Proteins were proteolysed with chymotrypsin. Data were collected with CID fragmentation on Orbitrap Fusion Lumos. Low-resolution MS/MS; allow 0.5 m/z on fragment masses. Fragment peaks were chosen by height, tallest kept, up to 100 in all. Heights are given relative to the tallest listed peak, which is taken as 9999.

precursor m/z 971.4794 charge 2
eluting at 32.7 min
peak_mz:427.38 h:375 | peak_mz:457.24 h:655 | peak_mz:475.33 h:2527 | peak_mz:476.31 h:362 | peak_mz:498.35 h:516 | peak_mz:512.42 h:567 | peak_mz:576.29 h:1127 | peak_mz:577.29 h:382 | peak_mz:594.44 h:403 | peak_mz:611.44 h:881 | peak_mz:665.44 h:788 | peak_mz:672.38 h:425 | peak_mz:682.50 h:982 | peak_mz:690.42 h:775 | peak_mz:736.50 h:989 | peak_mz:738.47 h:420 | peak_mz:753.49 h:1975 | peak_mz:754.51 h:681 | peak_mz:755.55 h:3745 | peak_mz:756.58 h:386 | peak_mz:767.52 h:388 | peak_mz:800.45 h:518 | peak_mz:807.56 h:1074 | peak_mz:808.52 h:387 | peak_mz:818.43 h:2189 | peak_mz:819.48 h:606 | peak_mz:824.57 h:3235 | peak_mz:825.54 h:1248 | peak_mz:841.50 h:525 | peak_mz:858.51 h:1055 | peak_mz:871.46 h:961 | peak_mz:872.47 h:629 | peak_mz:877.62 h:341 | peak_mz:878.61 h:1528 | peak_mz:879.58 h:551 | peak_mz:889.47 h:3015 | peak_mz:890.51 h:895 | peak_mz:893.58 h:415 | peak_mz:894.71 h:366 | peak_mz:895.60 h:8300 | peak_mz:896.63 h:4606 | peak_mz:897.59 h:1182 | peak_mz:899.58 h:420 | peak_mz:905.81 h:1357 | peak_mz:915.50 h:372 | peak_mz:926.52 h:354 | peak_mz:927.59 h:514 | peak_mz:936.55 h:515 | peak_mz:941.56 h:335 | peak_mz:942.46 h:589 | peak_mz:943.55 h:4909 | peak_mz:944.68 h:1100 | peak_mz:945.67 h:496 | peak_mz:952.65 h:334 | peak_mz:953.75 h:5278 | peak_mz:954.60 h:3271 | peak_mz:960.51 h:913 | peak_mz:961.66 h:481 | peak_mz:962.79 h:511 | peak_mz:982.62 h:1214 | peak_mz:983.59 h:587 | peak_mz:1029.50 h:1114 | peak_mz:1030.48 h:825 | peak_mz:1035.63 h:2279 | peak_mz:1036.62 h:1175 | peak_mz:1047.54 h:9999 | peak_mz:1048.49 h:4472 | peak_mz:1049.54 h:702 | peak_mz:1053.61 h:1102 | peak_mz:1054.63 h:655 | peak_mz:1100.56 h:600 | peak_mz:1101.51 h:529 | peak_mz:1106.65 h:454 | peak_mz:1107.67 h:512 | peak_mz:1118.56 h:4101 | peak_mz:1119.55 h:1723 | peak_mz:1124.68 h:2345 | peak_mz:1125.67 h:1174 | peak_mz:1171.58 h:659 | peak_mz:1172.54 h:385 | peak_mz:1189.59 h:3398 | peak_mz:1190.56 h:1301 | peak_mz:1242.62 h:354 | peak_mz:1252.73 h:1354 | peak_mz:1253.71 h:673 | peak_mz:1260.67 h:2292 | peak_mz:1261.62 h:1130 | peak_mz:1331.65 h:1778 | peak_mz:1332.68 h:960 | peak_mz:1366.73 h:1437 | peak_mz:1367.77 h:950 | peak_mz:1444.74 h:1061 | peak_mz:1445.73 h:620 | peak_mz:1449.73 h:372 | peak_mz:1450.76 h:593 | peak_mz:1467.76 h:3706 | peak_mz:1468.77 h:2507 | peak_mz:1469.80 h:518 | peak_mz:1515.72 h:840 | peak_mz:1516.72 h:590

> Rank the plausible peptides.
- QNLAALAAAASAAQNTPSGTN 98%

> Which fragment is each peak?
{"y5": 475.33, "y6": 576.29, "y7": 690.42, "y8": 818.43, "y9": 889.47, "y10": 960.51, "y11": 1047.54, "y12": 1118.56, "y13": 1189.59, "y14": 1260.67, "y15": 1331.65, "y16": 1444.74, "y17": 1515.72, "b4": 427.38, "b5": 498.35, "b6": 611.44, "b7": 682.50, "b8": 753.49, "b9": 824.57, "b10": 895.60, "b11": 982.62, "b12": 1053.61, "b13": 1124.68, "b14": 1252.73, "b15": 1366.73, "b16": 1467.76, "y5-18": 457.24, "y7-18": 672.38, "y8-18": 800.45, "y9-18": 871.46, "y10-18": 942.46, "y11-18": 1029.50, "y12-18": 1100.56, "y13-18": 1171.58, "y14-18": 1242.62, "b6-17": 594.44, "b7-17": 665.44, "b8-17": 736.50, "b9-17": 807.56, "b10-18": 877.62, "b10-17": 878.61, "b12-18": 1035.63, "b13-18": 1106.65, "b13-17": 1107.67, "b16-18": 1449.73, "b16-17": 1450.76, "y5 13C": 476.31, "y6 13C": 577.29, "b8 13C": 754.51, "b9-17 13C": 808.52, "y8 13C": 819.48, "b9 13C": 825.54, "b10-17 13C": 879.58, "y9 13C": 890.51, "b10 13C": 896.63, "y10 13C": 961.66, "b11 13C": 983.59, "y11 13C": 1048.49, "b12 13C": 1054.63, "y12 13C": 1119.55, "b13 13C": 1125.67, "y13 13C": 1190.56, "b14 13C": 1253.71, "y14 13C": 1261.62, "y15 13C": 1332.68, "b15 13C": 1367.77, "y16 13C": 1445.73, "b16 13C": 1468.77, "y17 13C": 1516.72}

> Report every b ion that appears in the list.
b4, b5, b6, b7, b8, b9, b10, b11, b12, b13, b14, b15 and b16.

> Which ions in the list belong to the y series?
y5, y6, y7, y8, y9, y10, y11, y12, y13, y14, y15, y16 and y17.